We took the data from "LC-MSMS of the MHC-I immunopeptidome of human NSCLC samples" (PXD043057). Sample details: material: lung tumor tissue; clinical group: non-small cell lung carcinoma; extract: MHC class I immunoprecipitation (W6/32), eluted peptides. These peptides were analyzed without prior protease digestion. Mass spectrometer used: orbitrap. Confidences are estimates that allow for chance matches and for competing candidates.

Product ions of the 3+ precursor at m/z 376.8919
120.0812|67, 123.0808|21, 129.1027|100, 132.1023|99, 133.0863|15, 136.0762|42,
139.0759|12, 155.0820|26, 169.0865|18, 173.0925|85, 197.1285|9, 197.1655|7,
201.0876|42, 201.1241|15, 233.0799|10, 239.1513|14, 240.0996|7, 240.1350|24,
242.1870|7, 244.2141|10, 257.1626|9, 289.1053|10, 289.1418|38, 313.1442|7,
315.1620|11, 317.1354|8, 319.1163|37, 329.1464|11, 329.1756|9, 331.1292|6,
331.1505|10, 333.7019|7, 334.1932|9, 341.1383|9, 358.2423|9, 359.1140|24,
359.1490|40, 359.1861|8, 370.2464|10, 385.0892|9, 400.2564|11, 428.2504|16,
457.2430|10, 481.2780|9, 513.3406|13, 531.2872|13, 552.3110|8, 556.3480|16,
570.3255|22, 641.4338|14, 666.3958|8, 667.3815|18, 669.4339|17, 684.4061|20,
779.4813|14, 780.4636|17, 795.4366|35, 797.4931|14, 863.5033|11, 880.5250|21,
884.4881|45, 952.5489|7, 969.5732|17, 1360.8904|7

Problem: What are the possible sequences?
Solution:
#1 AEQKIKADIL, probability 99%

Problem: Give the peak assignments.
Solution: 132.1023: y1, 173.0925: a2, 201.0876: b2, 329.1464: b3, 370.2464: QKI internal, 428.2504: IKAD internal, 457.2430: b4, 552.3110: b5-H2O, 570.3255: b5, 884.4881: b8

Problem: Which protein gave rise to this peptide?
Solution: Armadillo repeat-containing protein 8 (ARMC8, Q8IUR7), residues 499 to 508.

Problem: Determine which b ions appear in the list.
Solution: b2, b3, b4, b5 and b8.